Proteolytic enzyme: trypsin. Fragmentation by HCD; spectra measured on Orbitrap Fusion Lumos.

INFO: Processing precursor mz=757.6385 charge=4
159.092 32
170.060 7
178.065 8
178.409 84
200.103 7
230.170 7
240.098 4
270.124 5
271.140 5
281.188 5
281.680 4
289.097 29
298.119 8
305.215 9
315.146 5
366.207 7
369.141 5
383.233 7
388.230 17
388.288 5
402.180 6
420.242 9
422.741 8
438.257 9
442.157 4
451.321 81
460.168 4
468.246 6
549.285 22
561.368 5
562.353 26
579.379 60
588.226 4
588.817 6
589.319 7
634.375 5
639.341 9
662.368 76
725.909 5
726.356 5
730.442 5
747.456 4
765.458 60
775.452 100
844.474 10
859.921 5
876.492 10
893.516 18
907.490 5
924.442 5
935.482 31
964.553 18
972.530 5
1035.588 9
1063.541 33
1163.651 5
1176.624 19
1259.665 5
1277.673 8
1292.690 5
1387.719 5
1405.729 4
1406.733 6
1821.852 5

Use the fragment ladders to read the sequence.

The precursor at m/z 757.6385 with charge 4+ has a neutral mass of 3026.525 Da.

y ladder, starting at 19.018 for water plus a proton, read from the C-terminus:
y1 451.321: +432.303 = K(+304.21)
y2 579.379: +128.058 = Q
y3 765.458: +186.079 = W
y4 893.516: +128.058 = Q
y5 964.553: +71.037 = A
y6 1035.588: +71.035 = A
y7 1163.651: +128.063 = Q
y8 1292.690: +129.039 = E
From: last y ion; to: whole peptide (MH+); difference: 1734.84 = residues left unassigned

b ions: N-terminus first, starting mass one proton (1.007):
b1 420.242: +419.235 = D with the terminal +304.21
b2 549.285: +129.043 = E
b3 662.368: +113.083 = L/I
b4 775.452: +113.084 = L/I
b5 935.482: +160.030 = C(+57.02)
b6 1063.541: +128.059 = Q
b7 1176.624: +113.083 = L/I
b8 1277.673: +101.049 = T
b9 1405.729: +128.056 = Q

Joining the ladders at b 1405.729 and y 1292.690: 330.12 = residues left unassigned

Combined: (tmtpro)-DELLC(cam)QLTQ{330.12}EQAAQWQK(tmtpro). These steps give only the mass of each gap. Any L could be I.

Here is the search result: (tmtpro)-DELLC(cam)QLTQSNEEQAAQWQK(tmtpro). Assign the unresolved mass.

330.12 Da is SNE, whose residues add up to 330.118.
Calculated mass 3026.526 Da; observed 3026.525 Da.

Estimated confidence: high, 99%
Fragment annotation:
| m/z | ion |
|---|---|
| 451.321 | y1 |
| 579.379 | y2 |
| 765.458 | y3 |
| 383.233 | y3++ |
| 893.516 | y4 |
| 964.553 | y5 |
| 1035.588 | y6 |
| 1163.651 | y7 |
| 1292.690 | y8 |
| 420.242 | b1 |
| 549.285 | b2 |
| 662.368 | b3 |
| 775.452 | b4 |
| 935.482 | b5 |
| 1063.541 | b6 |
| 1176.624 | b7 |
| 1277.673 | b8 |
| 1405.729 | b9 |
| 561.368 | y2-H2O |
| 562.353 | y2-NH3 |
| 281.680 | y2-NH3++ |
| 876.492 | y4-NH3 |
| 1259.665 | b8-H2O |
| 1387.719 | b9-H2O |
| 634.375 | a3 |
| 747.456 | a4 |
| 907.490 | a5 |
| 200.103 | int. QA |
| 271.140 | int. QAA |
| 289.097 | int. C(cam)Q |
| 315.146 | int. QW |
| 402.180 | int. LC(cam)Q |
| 460.168 | int. SNEE |
| 159.092 | immonium W |
| 305.215 | tag ion |
| 1406.733 | b9 isotope |